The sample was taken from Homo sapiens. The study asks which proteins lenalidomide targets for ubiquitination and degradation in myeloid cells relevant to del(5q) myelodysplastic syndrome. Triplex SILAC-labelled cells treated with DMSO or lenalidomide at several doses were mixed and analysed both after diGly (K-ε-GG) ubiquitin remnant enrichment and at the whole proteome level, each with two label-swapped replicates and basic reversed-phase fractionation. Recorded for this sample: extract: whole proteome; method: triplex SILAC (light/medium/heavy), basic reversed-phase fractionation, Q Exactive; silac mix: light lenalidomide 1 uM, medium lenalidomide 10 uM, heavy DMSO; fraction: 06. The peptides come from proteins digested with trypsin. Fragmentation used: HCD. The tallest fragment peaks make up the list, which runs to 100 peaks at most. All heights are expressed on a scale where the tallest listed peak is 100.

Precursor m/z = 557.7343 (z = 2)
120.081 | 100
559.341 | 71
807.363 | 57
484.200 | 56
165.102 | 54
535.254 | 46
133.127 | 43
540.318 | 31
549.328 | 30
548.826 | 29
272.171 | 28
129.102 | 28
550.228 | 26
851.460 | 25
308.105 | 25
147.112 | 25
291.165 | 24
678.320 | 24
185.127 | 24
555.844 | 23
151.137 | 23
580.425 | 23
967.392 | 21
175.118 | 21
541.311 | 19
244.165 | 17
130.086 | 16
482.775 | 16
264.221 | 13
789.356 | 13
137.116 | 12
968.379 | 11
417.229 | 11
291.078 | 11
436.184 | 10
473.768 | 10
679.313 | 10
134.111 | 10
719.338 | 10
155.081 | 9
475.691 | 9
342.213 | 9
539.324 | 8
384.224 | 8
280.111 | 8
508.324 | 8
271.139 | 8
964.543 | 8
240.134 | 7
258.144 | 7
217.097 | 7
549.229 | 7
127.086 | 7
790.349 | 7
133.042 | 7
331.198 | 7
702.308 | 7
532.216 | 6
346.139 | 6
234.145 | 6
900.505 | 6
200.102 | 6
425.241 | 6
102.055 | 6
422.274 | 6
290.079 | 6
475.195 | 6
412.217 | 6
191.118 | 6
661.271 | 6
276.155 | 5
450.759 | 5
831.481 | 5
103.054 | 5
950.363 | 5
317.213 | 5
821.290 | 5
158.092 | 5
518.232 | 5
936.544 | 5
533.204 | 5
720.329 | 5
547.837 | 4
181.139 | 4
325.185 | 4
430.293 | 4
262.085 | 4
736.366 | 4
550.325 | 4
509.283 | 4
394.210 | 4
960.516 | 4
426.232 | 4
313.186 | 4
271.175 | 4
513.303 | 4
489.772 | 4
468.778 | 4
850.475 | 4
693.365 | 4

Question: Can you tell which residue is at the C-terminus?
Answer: K (lysine).

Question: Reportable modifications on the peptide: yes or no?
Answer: Yes. Modification list: carbamidomethylation on C2 and carbamidomethylation on C6.

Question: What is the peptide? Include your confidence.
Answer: FC(cam)EKNC(cam)EK
Reliability: confident

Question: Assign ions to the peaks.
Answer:
F immonium	120.081
y6	807.363
y7(2+)	484.200
y1-H2O	129.102
y4	550.228
b2	308.105
y1	147.112
y5	678.320
y7	967.392
y1-NH3	130.086
y6-H2O	789.356
y3	436.184
y7-NH3(2+)	475.691
a2	280.111
y2-H2O	258.144
C(cam) immonium	133.042
y4-H2O	532.216
E immonium	102.055
y7-H2O(2+)	475.195
b5-H2O	661.271
y2	276.155
y4-NH3	533.204

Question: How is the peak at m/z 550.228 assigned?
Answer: That's y4 at m/z 550.228, in other words the last 4 residues (NCEK), charge 1+.